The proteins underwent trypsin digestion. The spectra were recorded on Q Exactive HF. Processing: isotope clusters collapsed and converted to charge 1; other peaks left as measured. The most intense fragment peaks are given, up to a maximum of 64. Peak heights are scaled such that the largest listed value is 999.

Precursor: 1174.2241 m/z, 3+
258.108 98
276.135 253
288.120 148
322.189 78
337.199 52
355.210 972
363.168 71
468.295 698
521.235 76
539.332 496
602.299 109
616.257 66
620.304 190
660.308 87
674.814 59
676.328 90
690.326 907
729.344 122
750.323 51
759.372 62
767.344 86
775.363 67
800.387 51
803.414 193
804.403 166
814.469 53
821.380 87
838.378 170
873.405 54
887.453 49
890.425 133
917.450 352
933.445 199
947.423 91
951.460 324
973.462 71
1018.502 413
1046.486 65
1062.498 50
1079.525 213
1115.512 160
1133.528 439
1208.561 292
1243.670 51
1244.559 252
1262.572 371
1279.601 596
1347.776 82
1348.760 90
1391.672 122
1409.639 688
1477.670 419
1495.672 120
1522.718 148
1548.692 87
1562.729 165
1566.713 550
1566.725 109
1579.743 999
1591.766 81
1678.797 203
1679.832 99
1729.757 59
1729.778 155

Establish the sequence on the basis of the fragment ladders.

Precursor m/z 1174.2241, charge 3+, neutral mass 3519.650 Da.

We read the y series from the C-terminus, starting from water plus a proton (19.018):
y? 355.210: +336.192 = an unresolved gap
y? 468.295: +113.085 = L/I
y? 539.332: +71.037 = A
y? 690.326: +150.994 = C(+47.98)
y? 803.414: +113.088 = L/I
y? 917.450: +114.036 = N
y? 1018.502: +101.052 = T
y? 1133.528: +115.026 = D
y? 1262.572: +129.044 = E
y? 1409.639: +147.067 = F
y? 1522.718: +113.079 = L/I
y? 1579.743: +57.025 = G
y? 1678.797: +99.054 = V
Going from the last y ion to the whole peptide (MH+): 1841.86 = an unresolved gap

The b ladder begins at 1.007 (a proton) and is read from the N-terminus:
b2 276.135: +275.128 = maybe F + Q, or K + M(+15.99); order not shown
b3 363.168: +87.033 = S
b5 521.235: +158.067 = maybe A + S, or G + T; order not shown
b6 620.304: +99.069 = V
b7 767.344: +147.040 = M(+15.99)
b8 838.378: +71.034 = A
b9 951.460: +113.082 = L/I
b10 1079.525: +128.065 = Q
b11 1208.561: +129.036 = E
b12 1279.601: +71.040 = A
b14 1495.672: +216.071 = maybe D + T, or E + S; order not shown
b15 1566.713: +71.041 = A
b16 1729.778: +163.065 = Y

Given the precursor mass, the b ion at 1729.778 and the y ion at 1678.797 break bonds that are 113.09 apart: L/I

Reading, N- to C-terminus: <275.128>S<158.067>VM(ox)ALQEA<216.071>AYLVGLFEDTNLC(triox)AL<336.192> (unresolved stretches are given as masses). L stands for leucine or isoleucine, which have the same mass.

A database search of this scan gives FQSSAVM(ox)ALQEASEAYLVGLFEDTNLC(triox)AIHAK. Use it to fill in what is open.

Gap 275.128 -> FQ (275.127)
Gap 158.067 -> SA (158.069)
Gap 216.071 -> SE (216.075)
Gap 336.192 -> HAK (336.191)
Calculated mass 3519.654 Da; observed 3519.650 Da.

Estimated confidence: 90%
Fragment assignments: 355.210 (y3), 468.295 (y4), 539.332 (y5), 690.326 (y6), 803.414 (y7), 917.450 (y8), 1018.502 (y9), 1133.528 (y10), 1262.572 (y11), 1409.639 (y12), 1522.718 (y13), 1579.743 (y14), 1678.797 (y15), 276.135 (b2), 363.168 (b3), 521.235 (b5), 620.304 (b6), 767.344 (b7), 838.378 (b8), 951.460 (b9), 1079.525 (b10), 1208.561 (b11), 1279.601 (b12), 1495.672 (b14), 1566.713 (b15), 1729.778 (b16), 337.199 (y3-H2O), 1115.512 (y10-H2O), 1244.559 (y11-H2O), 1562.729 (y14-NH3), 887.453 (y16-H2O++), 602.299 (b6-H2O), 750.323 (b7-NH3), 933.445 (b9-H2O), 1062.498 (b10-NH3), 1477.670 (b14-H2O), 1548.692 (b15-H2O), 258.108 (int. QE), 288.120 (int. EAS), 322.189 (int. AIH)